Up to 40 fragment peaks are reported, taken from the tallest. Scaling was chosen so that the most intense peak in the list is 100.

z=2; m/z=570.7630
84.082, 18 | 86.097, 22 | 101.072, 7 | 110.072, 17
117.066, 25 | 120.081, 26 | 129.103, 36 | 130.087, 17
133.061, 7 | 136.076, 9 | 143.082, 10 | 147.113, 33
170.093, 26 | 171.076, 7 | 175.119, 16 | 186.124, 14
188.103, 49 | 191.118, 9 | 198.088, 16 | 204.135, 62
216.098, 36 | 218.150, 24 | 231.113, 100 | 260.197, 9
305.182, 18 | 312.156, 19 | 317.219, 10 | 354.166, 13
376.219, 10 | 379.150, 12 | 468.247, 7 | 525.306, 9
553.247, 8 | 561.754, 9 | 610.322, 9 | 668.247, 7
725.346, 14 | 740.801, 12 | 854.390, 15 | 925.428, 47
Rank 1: [Carbamidomethyl]-SAAEDAAYSAK
Confidence: moderate
Fragment matches: 84.082 -> imm. K-NH3, 117.066 -> a1, 129.103 -> y1-H2O, 130.087 -> y1-NH3, 136.076 -> imm. Y, 143.082 -> internal AA, 147.113 -> y1, 188.103 -> a2, 198.088 -> b2-H2O, 216.098 -> b2, 218.150 -> y2, 305.182 -> y3, 468.247 -> y4, 561.754 -> precursor-H2O++, 610.322 -> y6, 725.346 -> y7, 854.390 -> y8, 925.428 -> y9

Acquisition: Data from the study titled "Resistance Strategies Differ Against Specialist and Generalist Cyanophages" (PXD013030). Recorded for this sample: organism: Synechococcus; treatment: cyanophage infection. Peptides were generated by digestion with trypsin. The measurements used Q Exactive as the mass spectrometer and HCD for fragmentation.